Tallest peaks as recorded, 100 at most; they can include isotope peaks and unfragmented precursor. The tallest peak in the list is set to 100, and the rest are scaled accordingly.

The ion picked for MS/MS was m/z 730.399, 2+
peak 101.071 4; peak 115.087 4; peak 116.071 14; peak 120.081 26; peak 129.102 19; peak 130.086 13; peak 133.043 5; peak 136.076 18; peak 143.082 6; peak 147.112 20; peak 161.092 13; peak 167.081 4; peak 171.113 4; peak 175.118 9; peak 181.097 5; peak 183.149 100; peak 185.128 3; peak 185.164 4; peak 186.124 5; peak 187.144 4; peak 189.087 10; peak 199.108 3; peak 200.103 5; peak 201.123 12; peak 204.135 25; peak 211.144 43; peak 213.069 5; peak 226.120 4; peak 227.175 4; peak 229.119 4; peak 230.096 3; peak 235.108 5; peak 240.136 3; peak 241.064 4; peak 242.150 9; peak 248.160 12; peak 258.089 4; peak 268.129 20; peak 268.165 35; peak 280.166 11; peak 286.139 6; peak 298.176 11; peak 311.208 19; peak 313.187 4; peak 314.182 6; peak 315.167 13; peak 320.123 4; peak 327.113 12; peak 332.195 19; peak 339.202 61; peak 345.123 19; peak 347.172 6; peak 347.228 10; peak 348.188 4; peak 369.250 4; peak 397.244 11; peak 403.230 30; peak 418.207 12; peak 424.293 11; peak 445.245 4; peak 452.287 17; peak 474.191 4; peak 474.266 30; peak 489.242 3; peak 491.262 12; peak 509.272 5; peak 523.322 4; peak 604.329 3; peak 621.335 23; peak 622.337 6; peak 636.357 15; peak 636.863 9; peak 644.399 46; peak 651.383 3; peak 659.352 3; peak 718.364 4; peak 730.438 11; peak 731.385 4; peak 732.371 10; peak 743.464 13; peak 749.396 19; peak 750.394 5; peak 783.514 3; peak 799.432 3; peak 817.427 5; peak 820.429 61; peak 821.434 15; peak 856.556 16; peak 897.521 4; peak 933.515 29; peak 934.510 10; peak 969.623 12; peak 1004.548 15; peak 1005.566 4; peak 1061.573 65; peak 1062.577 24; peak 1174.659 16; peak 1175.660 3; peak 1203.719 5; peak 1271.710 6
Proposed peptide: STPLGAIAQFAAQGK, probability 99%
PTMs: none
Calculated mass: 1458.7831 Da
Matched intensity: 57%
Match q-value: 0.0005
Measured neutral mass: 1458.783 Da
Interpreted peaks: 101.071 [Q immonium]; 120.081 [F immonium]; 129.102 [y1-H2O]; 130.086 [y1-NH3]; 147.112 [y1]; 161.092 [a2]; 186.124 [y2-H2O]; 189.087 [b2]; 204.135 [y2]; 242.150 [LGA internal]; 268.129 [b3-H2O]; 268.165 [PLG internal]; 286.139 [b3]; 313.187 [IAQ internal]; 314.182 [y3-H2O]; 315.167 [y3-NH3]; 332.195 [y3]; 339.202 [PLGA internal]; 347.172 [AQF internal]; 403.230 [y4]; 418.207 [AQFA internal]; 452.287 [PLGAI internal]; 474.266 [y5]; 509.272 [b6-H2O]; 523.322 [PLGAIA internal]; 621.335 [y6]; 622.337 [y6 M+1]; 636.357 [y13 2+]; 636.863 [y13 2+ M+1]; 732.371 [y7-NH3]; 749.396 [y7]; 750.394 [y7 M+1]; 820.429 [y8]; 821.434 [y8 M+1]; 933.515 [y9]; 934.510 [y9 M+1]; 1004.548 [y10]; 1005.566 [y10 M+1]; 1061.573 [y11]; 1062.577 [y11 M+1]; 1174.659 [y12]; 1175.660 [y12 M+1]; 1271.710 [y13]

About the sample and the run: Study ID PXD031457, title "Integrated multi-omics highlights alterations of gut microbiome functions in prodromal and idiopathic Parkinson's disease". Multi-omics study (metagenomics, metatranscriptomics, metabolomics and metaproteomics) of fecal microbiomes from people with Parkinson's disease, people with idiopathic REM sleep behaviour disorder (a prodrome of Parkinson's disease) and healthy controls. These runs are label-free metaproteomics of stool samples, aimed at functional differences of the gut microbiome between the groups. Fecal proteins reduced (DTT), alkylated (iodoacetamide), SP3 bead clean-up, trypsin digestion, two peptide elution fractions; nanoLC on Acclaim PepMap C18 coupled via TriVersa NanoMate to Q Exactive HF, full MS 350-1550 m/z at 120,000 resolution, label-free. Conditions of this sample: organism: human gut metagenome; material: feces. Enzyme used for proteolysis: trypsin. Data acquired on Q Exactive HF.